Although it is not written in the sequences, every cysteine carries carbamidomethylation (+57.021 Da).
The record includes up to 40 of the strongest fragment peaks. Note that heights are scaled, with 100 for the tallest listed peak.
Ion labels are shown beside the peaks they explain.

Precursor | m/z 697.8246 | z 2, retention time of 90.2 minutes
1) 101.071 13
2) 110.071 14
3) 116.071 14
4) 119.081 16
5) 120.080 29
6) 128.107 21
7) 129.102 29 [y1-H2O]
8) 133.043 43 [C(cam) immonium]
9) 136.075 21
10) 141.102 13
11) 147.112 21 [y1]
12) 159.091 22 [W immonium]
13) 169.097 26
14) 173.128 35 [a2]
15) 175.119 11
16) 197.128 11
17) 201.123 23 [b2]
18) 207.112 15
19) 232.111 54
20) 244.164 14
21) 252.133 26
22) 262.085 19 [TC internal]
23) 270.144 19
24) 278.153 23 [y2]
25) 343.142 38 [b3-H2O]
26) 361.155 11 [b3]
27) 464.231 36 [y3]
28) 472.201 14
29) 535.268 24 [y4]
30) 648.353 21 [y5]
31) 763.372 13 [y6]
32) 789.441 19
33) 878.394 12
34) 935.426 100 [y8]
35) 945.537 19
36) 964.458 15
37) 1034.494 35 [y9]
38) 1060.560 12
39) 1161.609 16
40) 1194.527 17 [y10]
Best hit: VTCVGDDIAWMK, probability 99%
Modified residues: only the fixed ones
Elemental formula: C60H95N15O19S2
Share of listed intensity explained: 55%
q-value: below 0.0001
Observed mass: 1393.635 Da
Order not fixed by the main ion series: V1-T2, G5-D6

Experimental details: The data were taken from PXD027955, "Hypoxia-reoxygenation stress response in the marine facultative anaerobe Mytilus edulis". The biological material was derived from Mytilus edulis. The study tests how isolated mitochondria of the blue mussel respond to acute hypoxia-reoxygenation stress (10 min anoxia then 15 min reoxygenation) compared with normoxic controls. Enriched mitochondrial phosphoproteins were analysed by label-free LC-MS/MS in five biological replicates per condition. Conditions of this sample: material: digestive gland mitochondria; extract: phosphoprotein enrichment; treatment: hypoxia-reoxygenation (10 min anoxia, 15 min reoxygenation). Proteolysis was carried out with trypsin. Acquisition instrument: Q Exactive.